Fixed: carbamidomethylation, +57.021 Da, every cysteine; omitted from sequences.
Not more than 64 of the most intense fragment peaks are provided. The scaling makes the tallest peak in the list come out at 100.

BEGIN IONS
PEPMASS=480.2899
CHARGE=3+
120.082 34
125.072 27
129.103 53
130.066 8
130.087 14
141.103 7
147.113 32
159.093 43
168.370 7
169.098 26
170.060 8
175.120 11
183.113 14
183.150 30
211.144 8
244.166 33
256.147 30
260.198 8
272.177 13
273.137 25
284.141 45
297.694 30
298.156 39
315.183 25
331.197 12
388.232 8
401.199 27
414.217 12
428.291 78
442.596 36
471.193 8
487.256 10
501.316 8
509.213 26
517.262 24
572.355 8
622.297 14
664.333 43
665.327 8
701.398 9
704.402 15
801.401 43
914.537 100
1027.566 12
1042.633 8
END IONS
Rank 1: LPWKPLFEPAIK
Estimated confidence: 99%
Modifications: none | Calculated mass: 1437.8384 Da | Matched intensity: 43% | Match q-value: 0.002 | Measured neutral mass: 1437.848 Da
Peak identities: 147.11 = y1, 260.20 = y2, 428.29 = y4, 704.40 = y6, 914.54 = y8, 1042.63 = y9, 442.60 = y11+++, 211.14 = b2, 129.10 = y1-H2O, 130.09 = y1-NH3, 183.15 = a2, 487.26 = internal-PLFE, 120.08 = imm(F), 159.09 = imm(W)

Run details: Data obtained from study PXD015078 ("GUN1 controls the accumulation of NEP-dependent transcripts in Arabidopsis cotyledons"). In terms of species, the sample is from Arabidopsis thaliana. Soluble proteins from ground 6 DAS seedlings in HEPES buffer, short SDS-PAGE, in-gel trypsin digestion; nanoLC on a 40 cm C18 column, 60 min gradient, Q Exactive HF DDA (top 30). Proteolysis was carried out with trypsin.